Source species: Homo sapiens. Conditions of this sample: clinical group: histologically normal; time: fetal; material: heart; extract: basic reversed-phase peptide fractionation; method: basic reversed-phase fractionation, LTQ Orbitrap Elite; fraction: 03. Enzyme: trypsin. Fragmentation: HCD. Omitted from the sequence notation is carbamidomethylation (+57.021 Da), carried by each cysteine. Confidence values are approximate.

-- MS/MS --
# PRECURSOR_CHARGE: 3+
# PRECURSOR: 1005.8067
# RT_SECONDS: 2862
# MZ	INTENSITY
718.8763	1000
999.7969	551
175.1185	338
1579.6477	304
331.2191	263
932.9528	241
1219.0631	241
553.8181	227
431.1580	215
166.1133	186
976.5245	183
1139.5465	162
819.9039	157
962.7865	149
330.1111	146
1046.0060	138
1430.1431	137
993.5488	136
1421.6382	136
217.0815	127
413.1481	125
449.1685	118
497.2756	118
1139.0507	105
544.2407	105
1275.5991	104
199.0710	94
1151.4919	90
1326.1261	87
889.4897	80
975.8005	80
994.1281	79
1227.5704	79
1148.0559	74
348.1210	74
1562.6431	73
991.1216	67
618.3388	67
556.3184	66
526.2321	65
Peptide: ESMTLCWSRPESDGGSEISGYIIERR (confidence 0.90)
Modified residues: only the fixed ones | Formula: C126H199N37O45S2 | Precursor error: +4.0 ppm | Matched intensity: 88% | Cleavages seen: 13 of 25 | Protein match: Titin (TTN, Q8WZ42) | Position in protein: 26924-26949 | Organism: Homo sapiens | Neutral mass: 3014.398 Da | Order taken from the database: C6-R9, P10-E11, S12-D13, G14-S16, S19-E24
Explained peaks: 175.1185 y1, 331.2191 y2, 166.1133 y2++, 993.5488 y8, 497.2756 y8++, 553.8181 y9++, 618.3388 y10++, 718.8763 y13++, 819.9039 y15++, 932.9528 y17++, 1227.5704 y21++, 962.7865 y25+++, 217.0815 b2, 348.1210 b3, 449.1685 b4, 1151.4919 b9, 1579.6477 b13, 556.3184 y4-NH3, 889.4897 y7-NH3, 976.5245 y8-NH3, 1046.0060 y19-NH3++, 1139.0507 y20-NH3++, 1219.0631 y21-NH3++, 1275.5991 y22-NH3++, 1326.1261 y23-NH3++, 199.0710 b2-H2O, 330.1111 b3-H2O, 431.1580 b4-H2O, 544.2407 b5-H2O, 999.7969 precursor-H2O+++, 1139.5465 y20-NH3++ isotope